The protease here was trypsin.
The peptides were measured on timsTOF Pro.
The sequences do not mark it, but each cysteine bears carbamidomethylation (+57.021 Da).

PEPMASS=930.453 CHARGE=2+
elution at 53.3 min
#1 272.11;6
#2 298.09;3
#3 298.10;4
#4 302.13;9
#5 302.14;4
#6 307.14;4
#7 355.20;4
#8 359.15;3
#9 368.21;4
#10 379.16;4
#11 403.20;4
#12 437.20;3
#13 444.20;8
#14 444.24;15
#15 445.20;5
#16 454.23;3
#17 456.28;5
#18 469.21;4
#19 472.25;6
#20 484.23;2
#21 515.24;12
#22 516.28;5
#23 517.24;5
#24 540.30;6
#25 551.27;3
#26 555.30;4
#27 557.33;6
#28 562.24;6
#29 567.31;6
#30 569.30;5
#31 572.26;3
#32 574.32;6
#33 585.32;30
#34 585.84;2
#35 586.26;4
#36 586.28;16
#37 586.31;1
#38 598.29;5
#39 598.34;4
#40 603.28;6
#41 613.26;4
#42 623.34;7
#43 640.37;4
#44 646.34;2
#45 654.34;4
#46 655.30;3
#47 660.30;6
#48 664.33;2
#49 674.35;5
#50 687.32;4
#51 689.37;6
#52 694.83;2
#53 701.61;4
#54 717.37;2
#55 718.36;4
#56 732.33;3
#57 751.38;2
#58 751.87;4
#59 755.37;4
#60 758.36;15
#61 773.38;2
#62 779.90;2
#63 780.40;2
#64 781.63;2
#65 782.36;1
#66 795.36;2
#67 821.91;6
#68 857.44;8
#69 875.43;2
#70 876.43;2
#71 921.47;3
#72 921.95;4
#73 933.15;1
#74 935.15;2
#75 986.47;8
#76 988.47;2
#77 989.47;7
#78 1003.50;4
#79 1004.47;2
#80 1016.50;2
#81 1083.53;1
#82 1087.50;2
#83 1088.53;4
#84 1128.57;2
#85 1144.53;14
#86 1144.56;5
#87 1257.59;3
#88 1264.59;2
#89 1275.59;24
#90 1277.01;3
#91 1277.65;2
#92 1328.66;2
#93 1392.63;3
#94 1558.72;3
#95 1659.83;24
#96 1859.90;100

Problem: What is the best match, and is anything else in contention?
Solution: AETGLLMGTEVATAAHCK (near certain, 99%)

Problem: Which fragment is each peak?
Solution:
b3	302.14
y2	307.14
b4	359.15
internal LMGT	403.20
y3	444.20
a5	444.24
b5-H2O	454.23
b5	472.25
y4	515.24
a6	557.33
b6-H2O	567.31
b6	585.32
y5	586.28
y6	687.32
y13²⁺	694.83
y14²⁺	751.38
y14²⁺+i	751.87
b8-H2O	755.37
y7	758.36
b8	773.38
y15²⁺	779.90
y15²⁺+i	780.40
y16-NH3²⁺	821.91
y8	857.44
precursor-H2O²⁺	921.47
precursor-NH3²⁺	921.95
y9	986.47
y10	1087.50
y11	1144.53
y12-H2O	1257.59
y12	1275.59
y16	1659.83
precursor	1859.90

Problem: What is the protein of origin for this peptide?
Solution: chorismate mutase (SAMN05444388_11134, A0A1M5T990), residues 79 to 96 (shared; other genes: 1).